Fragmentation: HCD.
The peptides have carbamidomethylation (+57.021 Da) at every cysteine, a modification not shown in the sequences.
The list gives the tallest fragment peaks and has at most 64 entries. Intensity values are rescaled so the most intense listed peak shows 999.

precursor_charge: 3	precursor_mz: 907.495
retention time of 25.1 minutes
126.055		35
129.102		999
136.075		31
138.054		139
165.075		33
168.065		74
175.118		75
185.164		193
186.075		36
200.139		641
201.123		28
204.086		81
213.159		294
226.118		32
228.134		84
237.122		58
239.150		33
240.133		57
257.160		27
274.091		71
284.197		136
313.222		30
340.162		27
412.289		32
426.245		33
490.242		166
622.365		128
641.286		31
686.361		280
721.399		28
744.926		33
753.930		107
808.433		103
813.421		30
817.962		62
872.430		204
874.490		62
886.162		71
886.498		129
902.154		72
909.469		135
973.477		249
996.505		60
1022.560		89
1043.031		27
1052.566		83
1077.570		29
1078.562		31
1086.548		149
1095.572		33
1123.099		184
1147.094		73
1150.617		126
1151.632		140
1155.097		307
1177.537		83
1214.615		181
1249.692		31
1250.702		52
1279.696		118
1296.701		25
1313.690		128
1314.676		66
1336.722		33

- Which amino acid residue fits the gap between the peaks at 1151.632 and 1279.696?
  Gap: 128.064 | Match: glutamine (Q) | Residue mass: 128.059

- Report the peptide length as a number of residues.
  25 residues in total.

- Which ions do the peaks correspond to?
  175.118,y1
490.242,y4
686.361,y6
872.430,y8
973.477,y9
1086.548,y10
1214.615,y11
1313.690,y12
721.399,y13 2+
1155.097,y21 2+
213.159,b2
284.197,b3
412.289,b4
1052.566,b10
1151.632,b11
1279.696,b12
753.930,b14 2+
817.962,b15 2+
874.490,b16 2+
426.245,y4-CH4SO
622.365,y6-CH4SO
808.433,y8-CH4SO
909.469,y9-CH4SO
1022.560,y10-CH4SO
1150.617,y11-CH4SO
1249.692,y12-CH4SO
1123.099,y21-CH4SO 2+
744.926,b14-H2O 2+
185.164,a2
886.162,prec-CH4SO 3+
200.139,internal AK
226.118,internal PQ
228.134,internal VQ
257.160,internal QK
313.222,internal LAK
340.162,internal PQN
641.286,internal PQNTAE
886.498,prec-CH4SO 3+ isotope

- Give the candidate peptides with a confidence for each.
  VLAKPQNTAEVQKVQLTGEPVPM[Oxidation]AR
Reliability: 0.99

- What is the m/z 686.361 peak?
  That's y6 at m/z 686.361, in other words the last 6 residues (PVPMAR), charge 1+.

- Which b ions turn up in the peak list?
  b2, b3, b4, b10, b11, b12, b14, b15 and b16.

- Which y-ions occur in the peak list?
  y1, y4, y6, y8, y9, y10, y11, y12, y13 and y21.